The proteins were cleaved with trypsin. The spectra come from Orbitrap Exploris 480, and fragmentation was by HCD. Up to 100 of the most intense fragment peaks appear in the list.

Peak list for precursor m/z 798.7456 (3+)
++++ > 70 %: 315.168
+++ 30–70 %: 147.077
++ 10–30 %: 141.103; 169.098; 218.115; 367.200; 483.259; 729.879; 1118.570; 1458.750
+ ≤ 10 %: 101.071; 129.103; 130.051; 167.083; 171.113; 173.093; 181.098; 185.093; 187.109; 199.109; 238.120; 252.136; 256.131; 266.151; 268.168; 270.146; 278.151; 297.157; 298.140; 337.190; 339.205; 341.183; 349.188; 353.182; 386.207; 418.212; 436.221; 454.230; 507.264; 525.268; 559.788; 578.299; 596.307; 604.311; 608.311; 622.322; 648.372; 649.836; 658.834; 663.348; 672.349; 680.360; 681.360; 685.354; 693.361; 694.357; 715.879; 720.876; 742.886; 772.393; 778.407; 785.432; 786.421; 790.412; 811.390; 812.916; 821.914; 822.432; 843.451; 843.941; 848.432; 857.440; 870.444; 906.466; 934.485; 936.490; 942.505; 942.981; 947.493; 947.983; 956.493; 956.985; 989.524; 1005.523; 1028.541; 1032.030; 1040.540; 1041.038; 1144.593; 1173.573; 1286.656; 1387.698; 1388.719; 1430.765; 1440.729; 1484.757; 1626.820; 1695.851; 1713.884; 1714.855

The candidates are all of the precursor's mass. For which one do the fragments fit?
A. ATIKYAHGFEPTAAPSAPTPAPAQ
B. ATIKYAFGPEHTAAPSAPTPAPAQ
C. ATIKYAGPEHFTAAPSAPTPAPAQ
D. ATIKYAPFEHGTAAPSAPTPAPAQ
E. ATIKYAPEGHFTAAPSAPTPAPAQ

A, that is, ATIKYAHGFEPTAAPSAPTPAPAQ.

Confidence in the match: almost certain
Ion assignments:
- imm Q, 101.071
- y1-NH3, 130.051
- int(AP-CO), 141.103
- y1, 147.077
- int(PS-H2O), 167.083
- int(AP), 169.098
- int(PT-CO), 171.113
- b2, 173.093
- int(PT-H2O), 181.098
- int(PS), 185.093
- int(PT), 199.109
- y2, 218.115
- int(APS-H2O), 238.120
- int(PTA-H2O), 252.136
- int(APS), 256.131
- int(PAP), 266.151
- b3-H2O, 268.168
- int(PTA), 270.146
- y3-H2O, 297.157
- y3-NH3, 298.140
- y3, 315.168
- int(PAPA), 337.190
- int(PTAA), 341.183
- int(PSAP), 353.182
- int(APTP), 367.200
- y4, 386.207
- int(PSAPT), 454.230
- y5, 483.259
- int(PTAAPS), 525.268
- b10++, 559.788
- b11++, 608.311
- b6, 648.372
- b12-H2O++, 649.836
- b12++, 658.834
- y7-H2O, 663.348
- y7, 681.360
- b13-H2O++, 685.354
- b13++, 694.357
- b14-H2O++, 720.876
- b14++, 729.879
- b15++, 778.407
- b7, 785.432
- b16-H2O++, 812.916
- b16++, 821.914
- b17-H2O++, 848.432
- b17++, 857.440
- y10, 936.490
- b19-H2O++, 947.493
- b19-NH3++, 947.983
- b19++, 956.493
- b9, 989.524
- b21-NH3++, 1032.030
- b21++, 1040.540
- b21++ M+1, 1041.038
- b10, 1118.570
- b13, 1387.698
- b14-H2O, 1440.729
- b14, 1458.750
- b17-H2O, 1695.851
- b17, 1713.884